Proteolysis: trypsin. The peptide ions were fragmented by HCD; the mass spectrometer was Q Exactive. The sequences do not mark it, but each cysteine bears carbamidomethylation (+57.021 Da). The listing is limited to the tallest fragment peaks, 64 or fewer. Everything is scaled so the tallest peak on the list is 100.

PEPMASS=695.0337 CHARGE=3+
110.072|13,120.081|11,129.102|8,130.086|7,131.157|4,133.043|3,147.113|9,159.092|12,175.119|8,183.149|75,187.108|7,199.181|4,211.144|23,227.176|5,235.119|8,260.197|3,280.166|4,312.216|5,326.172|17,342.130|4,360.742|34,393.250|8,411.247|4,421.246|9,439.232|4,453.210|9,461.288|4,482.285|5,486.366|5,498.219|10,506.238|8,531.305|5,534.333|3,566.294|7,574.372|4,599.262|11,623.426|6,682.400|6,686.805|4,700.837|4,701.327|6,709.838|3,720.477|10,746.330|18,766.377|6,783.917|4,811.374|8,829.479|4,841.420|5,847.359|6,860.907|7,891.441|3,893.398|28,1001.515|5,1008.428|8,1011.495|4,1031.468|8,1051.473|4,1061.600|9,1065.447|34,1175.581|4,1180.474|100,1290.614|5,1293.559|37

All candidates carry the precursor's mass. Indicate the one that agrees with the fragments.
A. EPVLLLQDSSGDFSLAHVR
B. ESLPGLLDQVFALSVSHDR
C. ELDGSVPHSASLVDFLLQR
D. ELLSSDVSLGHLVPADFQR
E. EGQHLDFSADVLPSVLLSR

A; EPVLLLQDSSGDFSLAHVR.

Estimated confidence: near certain, 99%
Interpreted peaks: 175.12 y_1+, 411.25 y_3+, 482.29 y_4+, 682.40 y_6+, 1001.52 y_9+, 1175.58 y_11+, 1290.61 y_12+, 709.84 y_13++, 766.38 y_14++, 326.17 b_3+, 700.84 y_13-H2O++, 701.33 y_13-NH3++, 421.25 b_4-H2O+, 534.33 b_5-H2O+, 110.07 imm H, 120.08 imm F